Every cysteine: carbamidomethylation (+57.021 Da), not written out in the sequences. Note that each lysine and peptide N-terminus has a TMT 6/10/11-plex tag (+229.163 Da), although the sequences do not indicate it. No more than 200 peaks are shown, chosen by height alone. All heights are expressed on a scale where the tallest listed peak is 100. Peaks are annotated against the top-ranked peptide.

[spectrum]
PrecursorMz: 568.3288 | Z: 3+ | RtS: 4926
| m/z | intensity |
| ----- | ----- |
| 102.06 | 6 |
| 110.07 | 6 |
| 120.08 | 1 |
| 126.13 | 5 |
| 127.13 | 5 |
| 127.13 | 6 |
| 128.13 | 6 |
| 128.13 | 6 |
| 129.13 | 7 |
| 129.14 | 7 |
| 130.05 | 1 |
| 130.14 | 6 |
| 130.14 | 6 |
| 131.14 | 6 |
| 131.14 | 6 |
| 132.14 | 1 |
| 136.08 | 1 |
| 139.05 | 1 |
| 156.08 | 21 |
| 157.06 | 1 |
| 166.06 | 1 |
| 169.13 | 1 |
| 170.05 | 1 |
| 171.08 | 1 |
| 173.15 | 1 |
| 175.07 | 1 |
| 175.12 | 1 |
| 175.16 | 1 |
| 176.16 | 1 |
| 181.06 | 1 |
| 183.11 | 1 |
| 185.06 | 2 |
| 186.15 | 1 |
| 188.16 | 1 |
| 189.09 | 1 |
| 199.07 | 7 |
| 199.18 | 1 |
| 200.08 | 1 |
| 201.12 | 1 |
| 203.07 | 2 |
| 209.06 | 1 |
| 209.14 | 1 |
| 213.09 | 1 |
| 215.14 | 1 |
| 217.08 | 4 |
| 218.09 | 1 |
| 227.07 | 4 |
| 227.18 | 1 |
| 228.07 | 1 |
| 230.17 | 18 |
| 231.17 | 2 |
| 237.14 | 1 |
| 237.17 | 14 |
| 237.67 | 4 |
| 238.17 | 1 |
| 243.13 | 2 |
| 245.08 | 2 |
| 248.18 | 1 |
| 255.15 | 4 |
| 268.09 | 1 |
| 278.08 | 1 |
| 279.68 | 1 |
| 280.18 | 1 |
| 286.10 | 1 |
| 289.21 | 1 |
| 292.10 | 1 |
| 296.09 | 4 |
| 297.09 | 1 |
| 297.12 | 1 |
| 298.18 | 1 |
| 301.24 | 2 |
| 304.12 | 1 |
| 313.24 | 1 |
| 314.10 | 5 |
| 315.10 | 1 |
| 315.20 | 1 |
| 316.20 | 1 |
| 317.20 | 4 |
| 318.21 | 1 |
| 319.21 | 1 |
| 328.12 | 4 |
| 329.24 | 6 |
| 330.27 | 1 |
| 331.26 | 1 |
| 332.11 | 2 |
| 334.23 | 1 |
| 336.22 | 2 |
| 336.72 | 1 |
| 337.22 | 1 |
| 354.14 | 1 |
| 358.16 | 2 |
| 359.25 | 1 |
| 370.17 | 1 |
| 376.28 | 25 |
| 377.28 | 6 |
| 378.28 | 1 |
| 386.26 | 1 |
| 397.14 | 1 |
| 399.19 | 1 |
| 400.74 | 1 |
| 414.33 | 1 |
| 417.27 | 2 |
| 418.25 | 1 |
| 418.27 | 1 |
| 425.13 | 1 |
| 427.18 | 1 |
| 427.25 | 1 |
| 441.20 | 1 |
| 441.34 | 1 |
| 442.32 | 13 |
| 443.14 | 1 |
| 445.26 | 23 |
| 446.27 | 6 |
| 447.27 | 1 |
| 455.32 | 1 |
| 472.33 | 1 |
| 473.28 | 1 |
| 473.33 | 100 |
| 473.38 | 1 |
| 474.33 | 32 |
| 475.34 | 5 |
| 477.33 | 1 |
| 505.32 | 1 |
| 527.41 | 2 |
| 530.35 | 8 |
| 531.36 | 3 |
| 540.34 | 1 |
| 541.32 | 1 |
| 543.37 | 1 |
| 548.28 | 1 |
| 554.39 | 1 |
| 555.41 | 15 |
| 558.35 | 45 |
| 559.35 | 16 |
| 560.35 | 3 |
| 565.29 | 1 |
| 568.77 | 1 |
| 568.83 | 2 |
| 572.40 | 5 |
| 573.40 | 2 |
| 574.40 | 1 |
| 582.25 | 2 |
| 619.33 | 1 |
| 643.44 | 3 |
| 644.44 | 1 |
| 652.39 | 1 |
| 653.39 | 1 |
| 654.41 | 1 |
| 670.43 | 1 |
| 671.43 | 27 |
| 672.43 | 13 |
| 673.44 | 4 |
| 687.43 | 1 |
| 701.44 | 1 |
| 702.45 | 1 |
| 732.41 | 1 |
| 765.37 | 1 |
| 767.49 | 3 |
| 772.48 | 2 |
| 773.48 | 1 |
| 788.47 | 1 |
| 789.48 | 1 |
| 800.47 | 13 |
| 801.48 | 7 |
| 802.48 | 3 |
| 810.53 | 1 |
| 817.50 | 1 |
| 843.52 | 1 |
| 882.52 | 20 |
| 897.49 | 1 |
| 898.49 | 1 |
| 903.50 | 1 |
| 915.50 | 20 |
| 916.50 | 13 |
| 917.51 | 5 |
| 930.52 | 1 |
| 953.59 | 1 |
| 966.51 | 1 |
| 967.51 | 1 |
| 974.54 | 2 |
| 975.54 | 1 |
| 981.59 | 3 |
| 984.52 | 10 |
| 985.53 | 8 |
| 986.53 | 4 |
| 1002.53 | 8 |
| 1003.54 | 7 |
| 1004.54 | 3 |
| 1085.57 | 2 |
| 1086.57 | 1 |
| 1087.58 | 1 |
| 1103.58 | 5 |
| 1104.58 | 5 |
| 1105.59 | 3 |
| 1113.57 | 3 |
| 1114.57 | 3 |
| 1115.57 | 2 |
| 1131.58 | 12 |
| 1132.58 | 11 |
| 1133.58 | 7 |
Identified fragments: y1 = 376.28, y2 = 473.33, y2²⁺ = 237.17, y3 = 572.40, y4 = 701.44, y5 = 788.47, y6 = 903.50, b1 = 317.20, b2 = 445.26, b3 = 558.35, b4 = 671.43, b5 = 800.47, b6 = 915.50, b7 = 1002.53, b8 = 1131.58, y1-NH3 = 359.25, y2-H2O = 455.32, y3-H2O = 554.39, b2-H2O = 427.25, b3-H2O = 540.34, b3-NH3 = 541.32, b4-NH3 = 654.41, b6-H2O = 897.49, b7-H2O = 984.52, b8-H2O = 1113.57, a1 = 289.21, a2 = 417.27, a3 = 530.35, a4 = 643.44, a5 = 772.48, a7 = 974.54, a8 = 1103.58, internal DS-CO = 175.07, internal DS-H2O = 185.06, internal SE-CO = 189.09, internal SE-H2O = 199.07, internal LL-CO = 199.18, internal DS = 203.07, internal LE-CO = 215.14, internal SE = 217.08, internal ED-H2O = 227.07, internal LL = 227.18, internal LE = 243.13, internal ED = 245.08, internal EDS-H2O = 314.10, internal EDS = 332.11, internal LED = 358.16, immonium E = 102.06, whole tag = 230.17, reporter ion = 126.13, reporter ion = 127.13, reporter ion = 127.13, reporter ion = 128.13, reporter ion = 128.13, reporter ion = 129.13, reporter ion = 129.14, reporter ion = 130.14, reporter ion = 130.14, reporter ion = 131.14, reporter ion = 131.14, reporter ion+i = 132.14, internal SE-H2O+i = 200.08, internal SE+i = 218.09, internal ED-H2O+i = 228.07, whole tag+i = 231.17, y2²⁺+i = 237.67, y2²⁺+2i = 238.17, internal EDS-H2O+i = 315.10, y1+i = 377.28, y1+2i = 378.28, a2+i = 418.27, b2+i = 446.27, b2+2i = 447.27, y2+i = 474.33, y2+2i = 475.34, a3+i = 531.36, b3+i = 559.35, b3+2i = 560.35, y3+i = 573.40, y3+2i = 574.40, a4+i = 644.44, b4+i = 672.43, b4+2i = 673.44, y4+i = 702.45, a5+i = 773.48, y5+i = 789.48, b5+i = 801.48, b5+2i = 802.48, b6-H2O+i = 898.49, b6+i = 916.50, b6+2i = 917.51, a7+i = 975.54, b7-H2O+i = 985.53, b7-H2O+2i = 986.53, b7+i = 1003.54, b7+2i = 1004.54, a8+i = 1104.58, a8+2i = 1105.59, b8-H2O+i = 1114.57, b8-H2O+2i = 1115.57, b8+i = 1132.58, b8+2i = 1133.58
Best candidate: SQLLEDSEVPK
Est. probability: 99%
Also possible: -
Modifications: only the fixed ones; Calculated monoisotopic mass: 1701.9555 Da; Share of listed intensity explained: 80%; Bond coverage: 10 of 10; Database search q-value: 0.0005; Protein match: DNA polymerase I (polA, B8FU82); Location: 374-384; Taxon: Desulfitobacterium hafniense; Specificity: one end was not made by the enzyme

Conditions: The sample derives from Desulfitobacterium hafniense DCB-2. Conditions of this sample: strain: DCB-2; material: cells; extract: OFF-Gel peptide fraction; fraction: 01. The peptides result from digestion with trypsin. MS2 spectra: HCD, acquired on Orbitrap Fusion Lumos.